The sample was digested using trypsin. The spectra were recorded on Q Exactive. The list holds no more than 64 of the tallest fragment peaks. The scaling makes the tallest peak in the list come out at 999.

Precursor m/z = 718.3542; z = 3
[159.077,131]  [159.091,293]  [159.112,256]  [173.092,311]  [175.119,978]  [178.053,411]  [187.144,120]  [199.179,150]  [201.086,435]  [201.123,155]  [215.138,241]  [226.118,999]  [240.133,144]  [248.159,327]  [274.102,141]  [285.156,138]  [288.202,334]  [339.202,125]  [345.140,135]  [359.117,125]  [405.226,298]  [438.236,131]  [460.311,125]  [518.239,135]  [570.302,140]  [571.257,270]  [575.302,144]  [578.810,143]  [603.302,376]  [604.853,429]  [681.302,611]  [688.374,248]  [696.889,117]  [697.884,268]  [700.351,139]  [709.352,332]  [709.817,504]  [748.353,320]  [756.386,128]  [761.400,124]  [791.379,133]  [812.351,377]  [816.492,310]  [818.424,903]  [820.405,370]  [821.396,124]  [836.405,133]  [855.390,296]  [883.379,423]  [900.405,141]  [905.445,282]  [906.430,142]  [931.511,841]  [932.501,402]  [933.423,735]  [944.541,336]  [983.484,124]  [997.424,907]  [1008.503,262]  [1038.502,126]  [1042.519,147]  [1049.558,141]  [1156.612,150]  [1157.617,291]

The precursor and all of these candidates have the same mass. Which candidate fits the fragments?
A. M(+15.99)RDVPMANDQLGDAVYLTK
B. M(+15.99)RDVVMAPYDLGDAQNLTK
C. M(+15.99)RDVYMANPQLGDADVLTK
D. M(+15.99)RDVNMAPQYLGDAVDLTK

The answer is C.

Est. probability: 99%
Identified fragments:
b3-H2O^2 201.086
y2 248.159
int PQL 339.202
int GDAD 359.117
y4 460.311
b4 518.239
y11-NH3^2 570.302
y11^2 578.810
b5 681.302
y7 761.400
b6 812.351
y8 818.424
b7 883.379
y9 931.511
b8-CH4SO 933.423
b8 997.424
y11 1156.612